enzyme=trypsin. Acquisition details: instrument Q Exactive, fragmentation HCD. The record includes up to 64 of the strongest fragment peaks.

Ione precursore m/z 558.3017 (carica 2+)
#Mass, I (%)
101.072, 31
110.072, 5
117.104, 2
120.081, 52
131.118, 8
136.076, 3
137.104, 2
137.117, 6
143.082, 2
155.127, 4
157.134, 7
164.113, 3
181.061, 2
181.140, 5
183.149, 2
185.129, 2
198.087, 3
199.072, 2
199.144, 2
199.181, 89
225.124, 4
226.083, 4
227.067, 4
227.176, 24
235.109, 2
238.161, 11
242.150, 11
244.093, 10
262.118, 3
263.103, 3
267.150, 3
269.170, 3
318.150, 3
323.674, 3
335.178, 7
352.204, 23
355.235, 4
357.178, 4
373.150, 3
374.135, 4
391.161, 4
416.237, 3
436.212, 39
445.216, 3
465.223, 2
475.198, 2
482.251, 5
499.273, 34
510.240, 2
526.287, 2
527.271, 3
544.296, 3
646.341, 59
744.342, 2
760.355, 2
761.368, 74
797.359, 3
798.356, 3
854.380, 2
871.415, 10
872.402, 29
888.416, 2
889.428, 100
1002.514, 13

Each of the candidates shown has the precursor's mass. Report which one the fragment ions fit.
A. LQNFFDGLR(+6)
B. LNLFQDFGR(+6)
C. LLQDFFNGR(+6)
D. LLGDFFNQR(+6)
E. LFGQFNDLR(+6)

C, LLQDFFNGR(+6). Tally of matched b and y ions: 3 for A, 3 for B, 12 for C, 5 for D and 2 for E.

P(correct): 99%
Fragment matches: imm. Q = 101.072, imm. F = 120.081, y1-NH3+ = 164.113, y1+ = 181.140, a2+ = 199.181, b2+ = 227.176, internal-DF-CO = 235.109, y2+ = 238.161, internal-LQ = 242.150, internal-QD = 244.093, internal-FN = 262.118, internal-DF = 263.103, y5++ = 323.674, y3-NH3+ = 335.178, y3+ = 352.204, b3+ = 355.235, internal-LQD = 357.178, internal-QDF = 391.161, y7-H2O++ = 436.212, y7++ = 445.216, y4-NH3+ = 482.251, y4+ = 499.273, y5+ = 646.341, y6-NH3+ = 744.342, y6+ = 761.368, y7-H2O+ = 871.415, y7-NH3+ = 872.402, y7+ = 889.428, y8+ = 1002.514